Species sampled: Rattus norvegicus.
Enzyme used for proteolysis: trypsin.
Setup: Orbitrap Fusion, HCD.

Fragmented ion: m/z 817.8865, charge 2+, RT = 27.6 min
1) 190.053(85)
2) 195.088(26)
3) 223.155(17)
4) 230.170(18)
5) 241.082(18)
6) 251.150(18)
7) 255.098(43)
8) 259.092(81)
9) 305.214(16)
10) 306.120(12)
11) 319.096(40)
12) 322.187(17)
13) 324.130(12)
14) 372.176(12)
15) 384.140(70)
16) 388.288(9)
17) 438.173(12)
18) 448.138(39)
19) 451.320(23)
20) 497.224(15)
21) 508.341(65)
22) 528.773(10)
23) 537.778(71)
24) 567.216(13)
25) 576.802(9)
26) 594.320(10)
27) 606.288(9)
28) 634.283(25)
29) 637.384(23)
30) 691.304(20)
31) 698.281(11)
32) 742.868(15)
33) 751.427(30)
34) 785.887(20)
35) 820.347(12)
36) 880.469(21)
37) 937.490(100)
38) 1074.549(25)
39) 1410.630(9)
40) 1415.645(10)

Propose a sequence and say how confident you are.
[Acetyl]-M[Oxidation]EELHGENEGK[TMTpro] [0.99]

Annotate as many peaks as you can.
mz,ion
190.053,b1
195.088,int(HG)
223.155,int(LH-CO)
241.082,int(EE-H2O)
251.150,int(LH)
255.098,b2-CH4SO
259.092,int(EE)
305.214,whole tag
306.120,int(HGE-H2O)
319.096,b2
324.130,int(HGE)
372.176,int(EEL)
384.140,b3-CH4SO
438.173,int(HGEN)
448.138,b3
451.320,y1
497.224,b4-CH4SO
508.341,y2
528.773,y7-H2O(2+)
537.778,y7(2+)
594.320,y8(2+)
634.283,b5-CH4SO
637.384,y3
691.304,b6-CH4SO
698.281,b5
751.427,y4
785.887,precursor-CH4SO(2+)
820.347,b7-CH4SO
880.469,y5
937.490,y6
1074.549,y7

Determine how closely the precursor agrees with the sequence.
The error is +0.4 ppm relative to the theoretical m/z of 817.8862.